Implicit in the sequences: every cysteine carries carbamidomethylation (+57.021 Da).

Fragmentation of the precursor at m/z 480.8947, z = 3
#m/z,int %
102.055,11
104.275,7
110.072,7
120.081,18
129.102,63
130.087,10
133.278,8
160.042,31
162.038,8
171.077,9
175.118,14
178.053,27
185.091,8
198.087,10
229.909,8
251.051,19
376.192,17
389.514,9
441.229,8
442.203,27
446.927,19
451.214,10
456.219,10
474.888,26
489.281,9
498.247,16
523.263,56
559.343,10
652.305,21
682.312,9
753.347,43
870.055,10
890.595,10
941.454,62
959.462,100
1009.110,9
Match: QSETNKTEFSNR
Conf.: confident, 99%
Formula: C58H93N19O24
Calculated mass: 1439.6641 Da
Precursor error: -1.3 ppm
Intensity explained: 32%
Backbone bonds with an ion: 7 of 11
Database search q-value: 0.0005
Protein: Glutamyl-tRNA synthetase (BKM63_06055, A0A1J7BUQ5)
Protein positions: 1081-1092
Protein's organism: Flavobacterium johnsoniae
Observed mass: 1439.662 Da
Residues the ladder does not order: Q1-T4, S10-N11
Assigned peaks:
| m/z | ion |
|---|---|
| 523.263 | y4 |
| 753.347 | y6 |
| 474.888 | parent-H2O³⁺ |
| 652.305 | y5 |
| 120.081 | immonium F |
| 376.192 | y3 |
| 498.247 | y8²⁺ |
| 175.118 | y1 |
| 102.055 | immonium E |
| 198.087 | b2-H2O |
| 441.229 | y7²⁺ |

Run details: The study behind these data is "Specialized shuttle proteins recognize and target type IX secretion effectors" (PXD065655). Sample origin: Flavobacterium johnsoniae. Conditions of this sample: strain: CJ1827 (streptomycin-resistant derivative of ATCC 17061); material: cell lysate; medium: Casitone Yeast Extract (CYE); extract: anti-GFP co-immunoprecipitation after DSSO cross-linking. Proteolysis was carried out with trypsin. The measurements were made on Q Exactive Plus. The peak lists were processed by MaxQuant, which moves fragments of known charge to their 1+ m/z.